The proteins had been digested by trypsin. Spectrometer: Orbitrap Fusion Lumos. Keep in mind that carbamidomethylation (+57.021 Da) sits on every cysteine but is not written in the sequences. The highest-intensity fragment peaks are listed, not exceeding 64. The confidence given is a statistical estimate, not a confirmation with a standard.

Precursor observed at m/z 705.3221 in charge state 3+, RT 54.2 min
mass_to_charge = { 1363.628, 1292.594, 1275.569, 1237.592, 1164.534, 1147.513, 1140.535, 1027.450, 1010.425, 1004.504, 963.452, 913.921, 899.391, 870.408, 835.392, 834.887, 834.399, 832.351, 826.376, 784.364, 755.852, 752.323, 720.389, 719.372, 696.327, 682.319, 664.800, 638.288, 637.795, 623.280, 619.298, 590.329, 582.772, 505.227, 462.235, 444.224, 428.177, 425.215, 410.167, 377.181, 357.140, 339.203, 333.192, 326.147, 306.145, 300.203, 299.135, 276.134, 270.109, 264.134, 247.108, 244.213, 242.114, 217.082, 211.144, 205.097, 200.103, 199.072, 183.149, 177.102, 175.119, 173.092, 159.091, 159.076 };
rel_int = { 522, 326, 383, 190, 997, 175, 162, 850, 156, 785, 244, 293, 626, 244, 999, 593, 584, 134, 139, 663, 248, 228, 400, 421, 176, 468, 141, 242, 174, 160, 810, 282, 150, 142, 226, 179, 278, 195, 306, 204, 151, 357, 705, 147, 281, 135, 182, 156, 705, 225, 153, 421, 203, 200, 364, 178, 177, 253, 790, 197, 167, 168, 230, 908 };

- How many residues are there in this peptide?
  The peptide is 19 residues long.

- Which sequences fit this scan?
  GTESATGFAQCGIDEKEWK
Posterior probability: 99%

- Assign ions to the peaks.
  835.392 = y14++ isotope | 1164.534 = y9 | 159.076 = b2 | 1004.504 = y8 | 270.109 = b3-H2O | 333.192 = y2 | 784.364 = y13++ | 834.887 = y14++ | 834.399 = y6 | 1363.628 = y11 | 682.319 = y11++ | 719.372 = y5 | 1275.569 = y10-NH3 | 1292.594 = y10 | 913.921 = y16++ | 590.329 = y4 | 306.145 = int TGF | 428.177 = b5-H2O | 199.072 = int ES-H2O | 755.852 = y12++ | 870.408 = y15++ | 638.288 = y10-NH3++ | 159.091 = imm(W) | 462.235 = y3 | 377.181 = int ATGF | 217.082 = int ES | 177.102 = int GF-CO | 444.224 = y3-H2O | 205.097 = int GF | 200.103 = int AQ | 1147.513 = y9-NH3 | 637.795 = y10-H2O++ | 173.092 = int AT | 276.134 = int GFA | 357.140 = b4-H2O | 582.772 = y9++ | 826.376 = y14-NH3++

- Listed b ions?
  b2.